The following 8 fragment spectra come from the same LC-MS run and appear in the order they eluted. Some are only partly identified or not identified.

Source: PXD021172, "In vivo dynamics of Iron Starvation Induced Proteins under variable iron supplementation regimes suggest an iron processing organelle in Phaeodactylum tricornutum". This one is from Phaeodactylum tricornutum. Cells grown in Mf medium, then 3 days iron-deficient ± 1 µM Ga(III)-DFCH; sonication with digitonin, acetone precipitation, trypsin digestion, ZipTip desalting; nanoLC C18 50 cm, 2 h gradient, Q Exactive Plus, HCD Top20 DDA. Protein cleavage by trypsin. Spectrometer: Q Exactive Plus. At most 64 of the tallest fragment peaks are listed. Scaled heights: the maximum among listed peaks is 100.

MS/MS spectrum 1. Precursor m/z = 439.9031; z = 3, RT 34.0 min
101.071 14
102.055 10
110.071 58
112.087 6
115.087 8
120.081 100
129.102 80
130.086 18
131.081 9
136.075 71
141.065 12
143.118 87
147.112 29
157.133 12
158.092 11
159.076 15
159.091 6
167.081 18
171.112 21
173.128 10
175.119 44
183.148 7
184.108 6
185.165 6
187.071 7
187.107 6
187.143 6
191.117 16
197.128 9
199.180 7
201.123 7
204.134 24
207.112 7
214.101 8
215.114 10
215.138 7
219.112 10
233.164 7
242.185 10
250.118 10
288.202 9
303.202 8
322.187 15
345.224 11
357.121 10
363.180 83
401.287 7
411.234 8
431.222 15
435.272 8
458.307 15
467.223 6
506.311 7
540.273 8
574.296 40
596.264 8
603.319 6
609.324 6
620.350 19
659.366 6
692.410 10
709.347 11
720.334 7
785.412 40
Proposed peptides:
  AVSALRLEDM[Carbamidomethyl]R	40%
  another sequence or form	60%
What each peak is:
101.071 14 ?
102.055 10 imm. E
110.071 58 ?
112.087 6 imm. R-NH3
115.087 8 ?
120.081 100 ?
129.102 80 ?
130.086 18 ?
131.081 9 ?
136.075 71 ?
141.065 12 ?
143.118 87 a2
147.112 29 ?
157.133 12 ?
158.092 11 y1-NH3
159.076 15 ?
159.091 6 ?
167.081 18 ?
171.112 21 b2
173.128 10 ?
175.119 44 y1
183.148 7 ?
184.108 6 ?
185.165 6 ?
187.071 7 ?
187.107 6 ?
187.143 6 ?
191.117 16 ?
197.128 9 ?
199.180 7 ?
201.123 7 ?
204.134 24 ?
207.112 7 ?
214.101 8 ?
215.114 10 ?
215.138 7 ?
219.112 10 ?
233.164 7 ?
242.185 10 ?
250.118 10 ?
288.202 9 ?
303.202 8 ?
322.187 15 ?
345.224 11 ?
357.121 10 ?
363.180 83 y2
401.287 7 ?
411.234 8 ?
431.222 15 ?
435.272 8 ?
458.307 15 ?
467.223 6 ?
506.311 7 ?
540.273 8 ?
574.296 40 y9²⁺
596.264 8 ?
603.319 6 ?
609.324 6 ?
620.350 19 ?
659.366 6 ?
692.410 10 ?
709.347 11 ?
720.334 7 y5
785.412 40 ?

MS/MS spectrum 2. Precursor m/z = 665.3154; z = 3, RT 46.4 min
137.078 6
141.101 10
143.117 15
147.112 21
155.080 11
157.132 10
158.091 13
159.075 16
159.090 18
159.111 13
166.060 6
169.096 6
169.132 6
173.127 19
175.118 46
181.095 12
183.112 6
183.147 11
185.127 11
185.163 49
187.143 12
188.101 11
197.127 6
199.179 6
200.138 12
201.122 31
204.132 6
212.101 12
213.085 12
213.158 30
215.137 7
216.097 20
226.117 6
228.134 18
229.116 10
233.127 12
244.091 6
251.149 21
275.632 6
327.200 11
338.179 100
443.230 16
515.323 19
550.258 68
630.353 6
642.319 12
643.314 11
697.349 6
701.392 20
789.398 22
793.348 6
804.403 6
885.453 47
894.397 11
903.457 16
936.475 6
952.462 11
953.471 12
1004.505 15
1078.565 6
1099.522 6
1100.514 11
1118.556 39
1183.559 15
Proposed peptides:
  YPGARPYFFTQDPDYR picked at isotope +1	75%
  another sequence or form	25%
What each peak is:
137.078 6 ?
141.101 10 ?
143.117 15 ?
147.112 21 ?
155.080 11 ?
157.132 10 ?
158.091 13 y1-NH3
159.075 16 ?
159.090 18 ?
159.111 13 ?
166.060 6 ?
169.096 6 ?
169.132 6 ?
173.127 19 ?
175.118 46 y1
181.095 12 ?
183.112 6 ?
183.147 11 ?
185.127 11 ?
185.163 49 ?
187.143 12 ?
188.101 11 ?
197.127 6 ?
199.179 6 ?
200.138 12 ?
201.122 31 ?
204.132 6 ?
212.101 12 ?
213.085 12 ?
213.158 30 ?
215.137 7 ?
216.097 20 ?
226.117 6 internal-PGA
228.134 18 ?
229.116 10 ?
233.127 12 a2
244.091 6 ?
251.149 21 ?
275.632 6 y4²⁺
327.200 11 ?
338.179 100 y2
443.230 16 ?
515.323 19 ?
550.258 68 y4
630.353 6 ?
642.319 12 ?
643.314 11 ?
697.349 6 ?
701.392 20 ?
789.398 22 ?
793.348 6 y6
804.403 6 ?
885.453 47 ?
894.397 11 y7
903.457 16 ?
936.475 6 ?
952.462 11 b8
953.471 12 b8+i
1004.505 15 ?
1078.565 6 ?
1099.522 6 b9
1100.514 11 ?
1118.556 39 ?
1183.559 15 b10-NH3

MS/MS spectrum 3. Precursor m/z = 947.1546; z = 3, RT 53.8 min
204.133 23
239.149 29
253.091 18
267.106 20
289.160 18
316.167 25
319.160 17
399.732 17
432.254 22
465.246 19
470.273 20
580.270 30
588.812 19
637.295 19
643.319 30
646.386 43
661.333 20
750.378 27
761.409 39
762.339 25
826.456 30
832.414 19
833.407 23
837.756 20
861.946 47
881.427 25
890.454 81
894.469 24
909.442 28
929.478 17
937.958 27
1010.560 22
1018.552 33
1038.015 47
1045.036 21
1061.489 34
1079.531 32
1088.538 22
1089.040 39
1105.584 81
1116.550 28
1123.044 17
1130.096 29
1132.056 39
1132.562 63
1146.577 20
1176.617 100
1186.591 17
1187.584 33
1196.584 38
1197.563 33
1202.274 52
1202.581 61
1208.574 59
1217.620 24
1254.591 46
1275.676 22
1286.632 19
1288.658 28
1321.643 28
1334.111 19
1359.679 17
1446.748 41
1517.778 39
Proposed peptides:
  VVEHDGLTIDELAGNVASKEDTLSVAR picked at isotope +1	99%
What each peak is:
204.133 23 ?
239.149 29 ?
253.091 18 internal-HD
267.106 20 internal-EH
289.160 18 ?
316.167 25 ?
319.160 17 ?
399.732 17 ?
432.254 22 y4
465.246 19 b4
470.273 20 ?
580.270 30 b5
588.812 19 y11²⁺
637.295 19 b6
643.319 30 ?
646.386 43 y6
661.333 20 b12²⁺
750.378 27 b7
761.409 39 y7
762.339 25 ?
826.456 30 ?
832.414 19 ?
833.407 23 b8-H2O
837.756 20 y24³⁺
861.946 47 ?
881.427 25 ?
890.454 81 y8
894.469 24 ?
909.442 28 ?
929.478 17 ?
937.958 27 y18²⁺
1010.560 22 ?
1018.552 33 y9
1038.015 47 ?
1045.036 21 y20²⁺
1061.489 34 ?
1079.531 32 b10
1088.538 22 y10-NH3
1089.040 39 ?
1105.584 81 y10
1116.550 28 ?
1123.044 17 ?
1130.096 29 y22²⁺
1132.056 39 ?
1132.562 63 ?
1146.577 20 ?
1176.617 100 y11
1186.591 17 ?
1187.584 33 ?
1196.584 38 ?
1197.563 33 ?
1202.274 52 ?
1202.581 61 ?
1208.574 59 b11
1217.620 24 ?
1254.591 46 ?
1275.676 22 y12
1286.632 19 ?
1288.658 28 ?
1321.643 28 b12
1334.111 19 ?
1359.679 17 ?
1446.748 41 y14
1517.778 39 y15

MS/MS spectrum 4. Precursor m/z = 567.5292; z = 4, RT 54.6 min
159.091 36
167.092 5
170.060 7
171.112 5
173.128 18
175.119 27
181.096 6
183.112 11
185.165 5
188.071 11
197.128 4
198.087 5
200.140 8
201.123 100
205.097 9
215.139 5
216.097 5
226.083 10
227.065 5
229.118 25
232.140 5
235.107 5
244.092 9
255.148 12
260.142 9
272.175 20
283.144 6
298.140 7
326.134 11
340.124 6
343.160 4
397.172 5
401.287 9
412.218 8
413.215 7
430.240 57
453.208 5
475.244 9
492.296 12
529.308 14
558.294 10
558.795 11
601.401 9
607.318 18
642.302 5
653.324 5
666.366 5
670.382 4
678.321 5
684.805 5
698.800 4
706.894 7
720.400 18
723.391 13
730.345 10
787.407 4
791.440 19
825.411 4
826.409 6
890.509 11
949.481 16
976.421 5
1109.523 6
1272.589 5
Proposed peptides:
  DLLSLSDHLYC[Carbamidomethyl]PEGHVPGTR picked at isotope +1	99%
What each peak is:
159.091 36 ?
167.092 5 ?
170.060 7 ?
171.112 5 ?
173.128 18 ?
175.119 27 y1
181.096 6 ?
183.112 11 ?
185.165 5 ?
188.071 11 ?
197.128 4 ?
198.087 5 ?
200.140 8 ?
201.123 100 a2
205.097 9 ?
215.139 5 ?
216.097 5 ?
226.083 10 ?
227.065 5 ?
229.118 25 b2
232.140 5 ?
235.107 5 ?
244.092 9 ?
255.148 12 ?
260.142 9 ?
272.175 20 ?
283.144 6 ?
298.140 7 ?
326.134 11 ?
340.124 6 internal-SDH
343.160 4 ?
397.172 5 ?
401.287 9 ?
412.218 8 ?
413.215 7 y4-NH3
430.240 57 y4
453.208 5 internal-LSDH
475.244 9 y9²⁺
492.296 12 ?
529.308 14 y5
558.294 10 ?
558.795 11 ?
601.401 9 ?
607.318 18 ?
642.302 5 y17³⁺
653.324 5 ?
666.366 5 y6
670.382 4 ?
678.321 5 ?
684.805 5 ?
698.800 4 ?
706.894 7 ?
720.400 18 ?
723.391 13 y7
730.345 10 ?
787.407 4 ?
791.440 19 ?
825.411 4 ?
826.409 6 ?
890.509 11 ?
949.481 16 y9
976.421 5 ?
1109.523 6 y10
1272.589 5 ?

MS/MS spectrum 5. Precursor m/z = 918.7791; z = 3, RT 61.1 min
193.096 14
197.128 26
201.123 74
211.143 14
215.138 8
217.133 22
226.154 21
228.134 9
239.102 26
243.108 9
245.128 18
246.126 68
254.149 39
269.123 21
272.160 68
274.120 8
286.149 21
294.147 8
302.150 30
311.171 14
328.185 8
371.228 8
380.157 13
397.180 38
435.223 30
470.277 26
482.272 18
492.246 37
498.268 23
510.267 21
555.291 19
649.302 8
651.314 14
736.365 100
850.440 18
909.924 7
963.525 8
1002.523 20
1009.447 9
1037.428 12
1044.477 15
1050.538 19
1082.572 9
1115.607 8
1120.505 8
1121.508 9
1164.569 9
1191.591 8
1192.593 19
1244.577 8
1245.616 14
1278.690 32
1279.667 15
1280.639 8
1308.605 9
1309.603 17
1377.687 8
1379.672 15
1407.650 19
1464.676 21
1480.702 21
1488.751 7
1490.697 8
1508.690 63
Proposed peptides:
  TVAVTSEGNNRDYTPGNQLPFGPVGY picked at isotope +1	90%
What each peak is:
193.096 14 ?
197.128 26 ?
201.123 74 b2
211.143 14 ?
215.138 8 ?
217.133 22 ?
226.154 21 ?
228.134 9 ?
239.102 26 y2
243.108 9 ?
245.128 18 ?
246.126 68 ?
254.149 39 b3-H2O
269.123 21 internal-PGN
272.160 68 b3
274.120 8 ?
286.149 21 ?
294.147 8 ?
302.150 30 internal-PFG
311.171 14 internal-GPVG
328.185 8 ?
371.228 8 b4
380.157 13 ?
397.180 38 internal-PGNQ
435.223 30 y4
470.277 26 ?
482.272 18 ?
492.246 37 y5
498.268 23 internal-PFGPV
510.267 21 internal-PGNQL
555.291 19 internal-PFGPVG
649.302 8 ?
651.314 14 ?
736.365 100 y7
850.440 18 ?
909.924 7 ?
963.525 8 ?
1002.523 20 ?
1009.447 9 ?
1037.428 12 ?
1044.477 15 ?
1050.538 19 ?
1082.572 9 ?
1115.607 8 ?
1120.505 8 ?
1121.508 9 ?
1164.569 9 ?
1191.591 8 ?
1192.593 19 ?
1244.577 8 b12
1245.616 14 y12
1278.690 32 ?
1279.667 15 ?
1280.639 8 ?
1308.605 9 ?
1309.603 17 ?
1377.687 8 ?
1379.672 15 ?
1407.650 19 b13
1464.676 21 ?
1480.702 21 a14
1488.751 7 ?
1490.697 8 b14-H2O
1508.690 63 b14

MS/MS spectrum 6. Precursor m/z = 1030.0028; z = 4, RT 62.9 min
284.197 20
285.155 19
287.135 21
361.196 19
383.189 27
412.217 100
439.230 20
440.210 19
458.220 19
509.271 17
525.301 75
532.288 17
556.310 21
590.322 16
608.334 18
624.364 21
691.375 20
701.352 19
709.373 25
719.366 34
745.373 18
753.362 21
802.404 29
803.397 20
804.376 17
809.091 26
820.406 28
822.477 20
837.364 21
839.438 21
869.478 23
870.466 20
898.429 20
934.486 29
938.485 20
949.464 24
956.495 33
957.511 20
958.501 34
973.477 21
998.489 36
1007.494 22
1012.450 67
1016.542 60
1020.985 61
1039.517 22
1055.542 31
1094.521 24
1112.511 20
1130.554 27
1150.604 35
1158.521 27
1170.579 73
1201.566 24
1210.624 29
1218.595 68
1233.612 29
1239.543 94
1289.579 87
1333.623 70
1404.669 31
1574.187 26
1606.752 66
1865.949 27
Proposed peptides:
  YSAQLGVTPVPSLNLVYTEEEGYTTADYADEKGLH[Carbamidomethyl]TK	25%
  YSAQLGVTPVPSLNLVYTEEEGYTTADYADE[Carbamidomethyl]KGLHTK	10%
  another sequence or form	65%
Positional isomers that this scan does not fully resolve.
What each peak is for the leading candidate:
284.197 20 ?
285.155 19 ?
287.135 21 internal-SAQ
361.196 19 ?
383.189 27 ?
412.217 100 internal-PSLN
439.230 20 ?
440.210 19 ?
458.220 19 ?
509.271 17 ?
525.301 75 internal-PSLNL
532.288 17 ?
556.310 21 ?
590.322 16 ?
608.334 18 internal-PVPSLN
624.364 21 internal-PSLNLV
691.375 20 a7
701.352 19 b7-H2O
709.373 25 ?
719.366 34 b7
745.373 18 ?
753.362 21 y13²⁺
802.404 29 b8-H2O
803.397 20 b8-NH3
804.376 17 ?
809.091 26 ?
820.406 28 b8
822.477 20 ?
837.364 21 ?
839.438 21 ?
869.478 23 y7
870.466 20 ?
898.429 20 ?
934.486 29 ?
938.485 20 ?
949.464 24 ?
956.495 33 ?
957.511 20 ?
958.501 34 ?
973.477 21 ?
998.489 36 ?
1007.494 22 ?
1012.450 67 ?
1016.542 60 b10
1020.985 61 ?
1039.517 22 ?
1055.542 31 y9
1094.521 24 ?
1112.511 20 ?
1130.554 27 ?
1150.604 35 ?
1158.521 27 ?
1170.579 73 ?
1201.566 24 y10-NH3
1210.624 29 ?
1218.595 68 y10
1233.612 29 ?
1239.543 94 y21²⁺
1289.579 87 ?
1333.623 70 y11
1404.669 31 y12
1574.187 26 ?
1606.752 66 y14
1865.949 27 ?

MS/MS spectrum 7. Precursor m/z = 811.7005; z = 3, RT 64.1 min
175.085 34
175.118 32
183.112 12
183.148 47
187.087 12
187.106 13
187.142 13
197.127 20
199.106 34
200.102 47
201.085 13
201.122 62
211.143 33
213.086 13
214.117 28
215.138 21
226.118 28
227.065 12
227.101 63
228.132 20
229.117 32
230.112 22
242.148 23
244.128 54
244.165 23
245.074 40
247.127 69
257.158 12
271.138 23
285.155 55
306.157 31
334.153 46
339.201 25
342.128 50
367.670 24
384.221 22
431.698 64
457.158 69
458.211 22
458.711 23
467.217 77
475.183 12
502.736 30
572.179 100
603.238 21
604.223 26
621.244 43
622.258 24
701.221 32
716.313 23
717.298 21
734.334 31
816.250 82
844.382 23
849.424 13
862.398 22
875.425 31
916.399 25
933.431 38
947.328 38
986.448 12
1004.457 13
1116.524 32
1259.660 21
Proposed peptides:
  QYEAEIQAAAAQPLPEDDDEDL picked at isotope +2	90%
What each peak is:
175.085 34 ?
175.118 32 ?
183.112 12 ?
183.148 47 ?
187.087 12 ?
187.106 13 ?
187.142 13 ?
197.127 20 ?
199.106 34 ?
200.102 47 ?
201.085 13 ?
201.122 62 ?
211.143 33 ?
213.086 13 ?
214.117 28 ?
215.138 21 ?
226.118 28 ?
227.065 12 ?
227.101 63 ?
228.132 20 ?
229.117 32 y2-H2O
230.112 22 ?
242.148 23 ?
244.128 54 ?
244.165 23 ?
245.074 40 ?
247.127 69 y2
257.158 12 ?
271.138 23 ?
285.155 55 ?
306.157 31 ?
334.153 46 ?
339.201 25 ?
342.128 50 ?
367.670 24 ?
384.221 22 ?
431.698 64 ?
457.158 69 ?
458.211 22 ?
458.711 23 ?
467.217 77 ?
475.183 12 b4-NH3
502.736 30 ?
572.179 100 ?
603.238 21 b5-H2O
604.223 26 b5-NH3
621.244 43 b5
622.258 24 ?
701.221 32 ?
716.313 23 b6-H2O
717.298 21 b6-NH3
734.334 31 b6
816.250 82 ?
844.382 23 b7-H2O
849.424 13 ?
862.398 22 b7
875.425 31 ?
916.399 25 b8-NH3
933.431 38 b8
947.328 38 y8
986.448 12 b9-H2O
1004.457 13 b9
1116.524 32 ?
1259.660 21 ?

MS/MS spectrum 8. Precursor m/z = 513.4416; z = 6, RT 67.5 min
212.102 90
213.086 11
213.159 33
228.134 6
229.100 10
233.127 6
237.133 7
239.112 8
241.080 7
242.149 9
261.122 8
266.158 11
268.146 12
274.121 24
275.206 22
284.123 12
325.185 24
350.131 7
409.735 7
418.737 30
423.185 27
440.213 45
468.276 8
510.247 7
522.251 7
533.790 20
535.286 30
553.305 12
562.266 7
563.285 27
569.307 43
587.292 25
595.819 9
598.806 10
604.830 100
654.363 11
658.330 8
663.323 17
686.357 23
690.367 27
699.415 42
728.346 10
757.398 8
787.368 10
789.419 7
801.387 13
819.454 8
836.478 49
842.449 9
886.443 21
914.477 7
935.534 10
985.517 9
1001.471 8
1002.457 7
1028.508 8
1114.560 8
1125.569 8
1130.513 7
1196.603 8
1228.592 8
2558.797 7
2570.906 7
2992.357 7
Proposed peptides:
  VIPNLDVFRPADAEETVAAMVHSVTHKK picked at isotope +1	90%
What each peak is:
212.102 90 ?
213.086 11 ?
213.159 33 b2
228.134 6 ?
229.100 10 ?
233.127 6 ?
237.133 7 ?
239.112 8 ?
241.080 7 ?
242.149 9 internal-VAA
261.122 8 ?
266.158 11 ?
268.146 12 ?
274.121 24 internal-AAM
275.206 22 y2
284.123 12 internal-PAD
325.185 24 internal-IPN
350.131 7 ?
409.735 7 y7-H2O²⁺
418.737 30 y7²⁺
423.185 27 ?
440.213 45 internal-PNLD
468.276 8 y8²⁺
510.247 7 ?
522.251 7 ?
533.790 20 y9²⁺
535.286 30 ?
553.305 12 ?
562.266 7 ?
563.285 27 ?
569.307 43 y10²⁺
587.292 25 ?
595.819 9 y11-H2O²⁺
598.806 10 ?
604.830 100 y11²⁺
654.363 11 y12²⁺
658.330 8 ?
663.323 17 ?
686.357 23 ?
690.367 27 ?
699.415 42 y6
728.346 10 ?
757.398 8 ?
787.368 10 ?
789.419 7 ?
801.387 13 ?
819.454 8 y7-NH3
836.478 49 y7
842.449 9 ?
886.443 21 ?
914.477 7 ?
935.534 10 y8
985.517 9 ?
1001.471 8 ?
1002.457 7 ?
1028.508 8 ?
1114.560 8 ?
1125.569 8 ?
1130.513 7 ?
1196.603 8 ?
1228.592 8 ?
2558.797 7 ?
2570.906 7 ?
2992.357 7 ?